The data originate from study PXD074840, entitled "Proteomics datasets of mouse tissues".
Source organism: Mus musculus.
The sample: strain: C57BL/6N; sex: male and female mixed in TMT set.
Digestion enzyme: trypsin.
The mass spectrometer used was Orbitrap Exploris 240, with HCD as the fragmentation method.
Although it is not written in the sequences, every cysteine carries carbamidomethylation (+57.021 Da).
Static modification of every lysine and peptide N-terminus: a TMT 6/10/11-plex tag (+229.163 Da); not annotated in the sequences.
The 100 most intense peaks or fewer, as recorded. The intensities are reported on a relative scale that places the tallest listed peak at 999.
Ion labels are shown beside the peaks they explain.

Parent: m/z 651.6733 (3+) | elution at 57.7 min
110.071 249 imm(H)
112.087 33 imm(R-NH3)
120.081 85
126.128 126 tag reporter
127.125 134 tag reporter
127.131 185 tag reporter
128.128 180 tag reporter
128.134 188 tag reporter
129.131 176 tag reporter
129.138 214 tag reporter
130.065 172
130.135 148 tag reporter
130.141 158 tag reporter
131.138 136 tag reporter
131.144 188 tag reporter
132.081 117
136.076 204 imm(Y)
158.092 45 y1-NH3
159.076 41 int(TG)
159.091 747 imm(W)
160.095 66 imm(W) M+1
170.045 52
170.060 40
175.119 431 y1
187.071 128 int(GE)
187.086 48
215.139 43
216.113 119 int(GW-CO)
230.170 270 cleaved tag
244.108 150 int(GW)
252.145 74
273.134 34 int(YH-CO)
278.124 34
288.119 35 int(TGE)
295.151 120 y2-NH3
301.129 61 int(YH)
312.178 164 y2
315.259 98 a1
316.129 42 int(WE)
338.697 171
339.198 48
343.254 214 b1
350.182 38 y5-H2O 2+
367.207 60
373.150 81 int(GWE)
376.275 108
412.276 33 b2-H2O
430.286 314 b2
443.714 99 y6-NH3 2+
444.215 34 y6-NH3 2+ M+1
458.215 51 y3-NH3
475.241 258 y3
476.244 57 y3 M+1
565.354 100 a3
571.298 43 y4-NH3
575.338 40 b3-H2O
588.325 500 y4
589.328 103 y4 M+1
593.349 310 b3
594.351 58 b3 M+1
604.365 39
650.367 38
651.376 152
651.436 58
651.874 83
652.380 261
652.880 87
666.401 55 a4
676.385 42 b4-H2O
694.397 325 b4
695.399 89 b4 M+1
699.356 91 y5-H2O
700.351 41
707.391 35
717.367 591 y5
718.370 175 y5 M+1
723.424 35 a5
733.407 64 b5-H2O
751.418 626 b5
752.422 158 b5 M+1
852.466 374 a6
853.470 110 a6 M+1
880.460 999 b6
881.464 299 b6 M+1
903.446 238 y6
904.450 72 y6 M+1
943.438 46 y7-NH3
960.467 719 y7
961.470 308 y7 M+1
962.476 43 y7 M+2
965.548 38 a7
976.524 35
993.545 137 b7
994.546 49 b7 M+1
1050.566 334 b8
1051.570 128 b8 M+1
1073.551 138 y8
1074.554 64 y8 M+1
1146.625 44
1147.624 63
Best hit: ISYTGELGWELYHR, secure, 99%
PTMs: only the fixed ones; Precursor mass error: -0.7 ppm; Explained intensity: 87%; Backbone bonds with an ion: 13 of 13; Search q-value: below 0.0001; Species: Mus musculus; Order not shown by the fragments: none